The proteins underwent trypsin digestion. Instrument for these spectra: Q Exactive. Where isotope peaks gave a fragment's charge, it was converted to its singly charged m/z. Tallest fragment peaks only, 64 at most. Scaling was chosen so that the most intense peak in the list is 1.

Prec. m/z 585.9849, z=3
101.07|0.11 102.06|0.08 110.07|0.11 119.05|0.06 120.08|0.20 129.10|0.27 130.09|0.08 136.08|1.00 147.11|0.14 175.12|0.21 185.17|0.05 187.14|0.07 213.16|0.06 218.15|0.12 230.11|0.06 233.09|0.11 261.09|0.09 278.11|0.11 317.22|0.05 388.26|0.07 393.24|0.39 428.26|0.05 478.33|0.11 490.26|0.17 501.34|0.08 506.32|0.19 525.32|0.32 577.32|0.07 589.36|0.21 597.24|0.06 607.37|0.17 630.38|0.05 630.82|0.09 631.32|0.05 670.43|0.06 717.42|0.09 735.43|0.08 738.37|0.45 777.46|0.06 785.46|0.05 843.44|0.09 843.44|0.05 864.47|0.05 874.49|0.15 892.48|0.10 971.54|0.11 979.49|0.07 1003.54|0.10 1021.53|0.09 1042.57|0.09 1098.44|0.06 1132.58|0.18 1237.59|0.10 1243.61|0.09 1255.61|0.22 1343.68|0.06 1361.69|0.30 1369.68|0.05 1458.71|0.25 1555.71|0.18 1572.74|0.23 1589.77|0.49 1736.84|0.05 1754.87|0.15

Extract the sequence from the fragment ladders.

The precursor has m/z 585.9849 and charge 3+, which gives a neutral mass of 1754.933 Da.

We read the y series from the C-terminus, starting from water plus a proton (19.018):
y1 147.11: +128.09 = K
y2 218.15: +71.04 = A
y3 317.22: +99.07 = V
y4 388.26: +71.04 = A
y5 501.34: +113.08 = L/I
y6 630.38: +129.04 = E
y7 777.46: +147.08 = F
y8 892.48: +115.02 = D
y9 1021.53: +129.05 = E
MH+ exceeds the last y ion by 734.41, corresponding to an unread stretch

For the b series, read from the N-terminus and start from a proton (1.007):
b? 393.24: +392.23 = an unread stretch
b? 506.32: +113.08 = L/I
b? 607.37: +101.05 = T
b? 735.43: +128.06 = Q
b? 864.47: +129.04 = E
b? 979.49: +115.02 = D
b? 1255.61: +276.12 = a gap that could be E + F

That gives [392.23 Da]LTQEDFELAVAK; these steps do not settle the rest. L = Leu or Ile.

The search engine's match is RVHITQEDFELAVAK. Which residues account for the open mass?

392.23 Da is RVH, whose residues add up to 392.228.
The whole peptide comes to 1754.932 Da, against 1754.933 measured.

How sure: 0.99
Fragment assignments:
- 147.11: y1
- 218.15: y2
- 317.22: y3
- 388.26: y4
- 501.34: y5
- 630.38: y6
- 777.46: y7
- 892.48: y8
- 1021.53: y9
- 393.24: b3
- 506.32: b4
- 607.37: b5
- 735.43: b6
- 864.47: b7
- 979.49: b8
- 1255.61: b10
- 129.10: y1-H2O
- 130.09: y1-NH3
- 589.36: b5-H2O
- 717.42: b6-H2O
- 1237.59: b10-H2O
- 478.33: a4
- 101.07: Q immonium
- 102.06: E immonium
- 110.07: H immonium
- 120.08: F immonium